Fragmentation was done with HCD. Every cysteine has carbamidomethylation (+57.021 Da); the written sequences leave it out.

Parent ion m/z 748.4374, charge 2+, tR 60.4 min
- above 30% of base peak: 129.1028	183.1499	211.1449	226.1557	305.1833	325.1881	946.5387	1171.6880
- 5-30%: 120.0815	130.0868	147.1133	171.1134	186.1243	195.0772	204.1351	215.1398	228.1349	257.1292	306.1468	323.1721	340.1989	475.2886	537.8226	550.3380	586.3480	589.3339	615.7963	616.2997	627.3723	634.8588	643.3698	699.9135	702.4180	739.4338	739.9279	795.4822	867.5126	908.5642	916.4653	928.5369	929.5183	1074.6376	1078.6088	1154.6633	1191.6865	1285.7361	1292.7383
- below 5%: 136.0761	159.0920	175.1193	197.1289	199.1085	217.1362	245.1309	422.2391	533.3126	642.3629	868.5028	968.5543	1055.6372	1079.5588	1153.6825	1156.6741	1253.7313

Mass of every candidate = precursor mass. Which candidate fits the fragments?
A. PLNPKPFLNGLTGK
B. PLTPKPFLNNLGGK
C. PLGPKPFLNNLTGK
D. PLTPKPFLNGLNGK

Answer A: PLNPKPFLNGLTGK.

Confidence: 99%
What each peak is: immonium F (120.0815), y1-H2O+ (129.1028), y1-NH3+ (130.0868), y1+ (147.1133), GL internal (171.1134), a2+ (183.1499), y2-H2O+ (186.1243), LT-H2O internal (197.1289), y2+ (204.1351), b2+ (211.1449), LT internal (215.1398), PF-CO internal (217.1362), PK internal (226.1557), LN internal (228.1349), PF internal (245.1309), y3+ (305.1833), b3+ (325.1881), NPK internal (340.1989), b4+ (422.2391), y5+ (475.2886), b5-NH3+ (533.3126), y10++ (537.8226), b5+ (550.3380), y11++ (586.3480), y6+ (589.3339), y12-NH3++ (634.8588), PFLNGL internal (642.3629), y12++ (643.3698), y13++ (699.9135), y7+ (702.4180), prec-H2O++ (739.4338), prec-NH3++ (739.9279), y9-H2O+ (928.5369), y9-NH3+ (929.5183), y9+ (946.5387), y10+ (1074.6376), b10+ (1078.6088), y11-H2O+ (1153.6825), y11-NH3+ (1154.6633), y11+ (1171.6880), b11+ (1191.6865), y12+ (1285.7361), b12+ (1292.7383)